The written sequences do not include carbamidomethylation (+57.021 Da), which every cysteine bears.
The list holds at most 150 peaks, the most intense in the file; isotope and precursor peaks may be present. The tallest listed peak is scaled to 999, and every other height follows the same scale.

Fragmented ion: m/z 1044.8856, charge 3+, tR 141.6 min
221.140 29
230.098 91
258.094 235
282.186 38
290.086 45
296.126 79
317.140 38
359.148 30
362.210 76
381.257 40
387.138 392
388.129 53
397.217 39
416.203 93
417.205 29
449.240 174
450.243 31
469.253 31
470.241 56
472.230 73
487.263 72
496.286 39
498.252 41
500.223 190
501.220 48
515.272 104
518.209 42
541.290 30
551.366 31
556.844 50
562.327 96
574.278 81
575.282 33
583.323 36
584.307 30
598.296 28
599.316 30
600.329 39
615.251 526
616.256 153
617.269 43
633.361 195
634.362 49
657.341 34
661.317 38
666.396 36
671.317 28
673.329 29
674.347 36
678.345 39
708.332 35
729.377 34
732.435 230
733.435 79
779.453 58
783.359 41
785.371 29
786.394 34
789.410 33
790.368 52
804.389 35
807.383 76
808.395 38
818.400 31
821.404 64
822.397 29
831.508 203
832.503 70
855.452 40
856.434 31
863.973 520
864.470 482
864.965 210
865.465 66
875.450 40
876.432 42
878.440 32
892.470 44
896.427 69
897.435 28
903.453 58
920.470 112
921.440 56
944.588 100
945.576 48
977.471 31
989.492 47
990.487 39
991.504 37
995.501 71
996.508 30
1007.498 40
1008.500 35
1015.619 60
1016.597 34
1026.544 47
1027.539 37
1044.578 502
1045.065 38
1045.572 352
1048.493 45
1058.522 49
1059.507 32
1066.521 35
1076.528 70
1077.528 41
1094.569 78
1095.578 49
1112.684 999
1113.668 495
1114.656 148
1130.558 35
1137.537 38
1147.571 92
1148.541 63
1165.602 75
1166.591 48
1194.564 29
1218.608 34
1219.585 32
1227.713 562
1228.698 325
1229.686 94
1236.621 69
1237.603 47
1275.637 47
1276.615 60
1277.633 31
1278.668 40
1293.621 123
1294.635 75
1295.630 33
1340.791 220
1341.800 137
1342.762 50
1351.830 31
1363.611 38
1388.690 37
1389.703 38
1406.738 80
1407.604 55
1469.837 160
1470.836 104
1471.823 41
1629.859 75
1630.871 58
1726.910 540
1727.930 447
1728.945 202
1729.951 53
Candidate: VAMNVYELSSAAGLPCEIDPALVVALSSQK
Match confidence: 0.99
Could also be: none in contention
Calculated monoisotopic mass: 3131.5883 Da
Precursor error: +14.9 ppm
Share of listed intensity explained: 60%
Backbone bonds with an ion: 22 of 29
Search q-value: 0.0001
From protein: Nck-associated protein 1 (NCKAP1, Q9Y2A7)
Position in protein: 954-983
Identified fragments: 362.210 -> y3 | 449.240 -> y4 | 562.327 -> y5 | 633.361 -> y6 | 732.435 -> y7 | 831.508 -> y8 | 944.588 -> y9 | 1015.619 -> y10 | 1112.684 -> y11 | 556.844 -> y11(2+) | 1227.713 -> y12 | 1340.791 -> y13 | 1469.837 -> y14 | 1629.859 -> y15 | 1726.910 -> y16 | 863.973 -> y16(2+) | 416.203 -> b4 | 515.272 -> b5 | 678.345 -> b6 | 807.383 -> b7 | 920.470 -> b8 | 1007.498 -> b9 | 1236.621 -> b12 | 1293.621 -> b13 | 1406.738 -> b14 | 855.452 -> y16-NH3(2+) | 498.252 -> b5-NH3 | 661.317 -> b6-NH3 | 790.368 -> b7-NH3 | 903.453 -> b8-NH3 | 989.492 -> b9-H2O | 1076.528 -> b10-H2O | 1147.571 -> b11-H2O | 1148.541 -> b11-NH3 | 1218.608 -> b12-H2O | 1219.585 -> b12-NH3 | 1275.637 -> b13-H2O | 1276.615 -> b13-NH3 | 1388.690 -> b14-H2O | 1389.703 -> b14-NH3 | 892.470 -> a8 | 230.098 -> int. PC-CO | 258.094 -> int. PC | 282.186 -> int. PAL | 290.086 -> int. CE | 381.257 -> int. PALV | 387.138 -> int. PCE | 417.205 -> int. ELSS | 500.223 -> int. LPCE | 551.366 -> int. PALVVA | 615.251 -> int. PCEID | 450.243 -> y4 13C | 616.256 -> int. PCEID 13C | 634.362 -> y6 13C | 733.435 -> y7 13C | 864.470 -> y16(2+) 13C | 864.965 -> y16(2+) 13C2 | 865.465 -> y16(2+) 13C3 | 990.487 -> b9-H2O 13C | 1008.500 -> b9 13C | 1077.528 -> b10-H2O 13C | 1341.800 -> y13 13C | 1470.836 -> y14 13C | 1630.871 -> y15 13C

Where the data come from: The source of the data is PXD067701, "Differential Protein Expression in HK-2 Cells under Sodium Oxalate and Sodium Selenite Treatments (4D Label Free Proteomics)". The biological material was derived from Homo sapiens. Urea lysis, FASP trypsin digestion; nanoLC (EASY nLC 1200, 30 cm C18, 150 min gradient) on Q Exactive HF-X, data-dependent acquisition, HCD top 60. The proteins had been digested by trypsin. The experiment used HCD for fragmentation.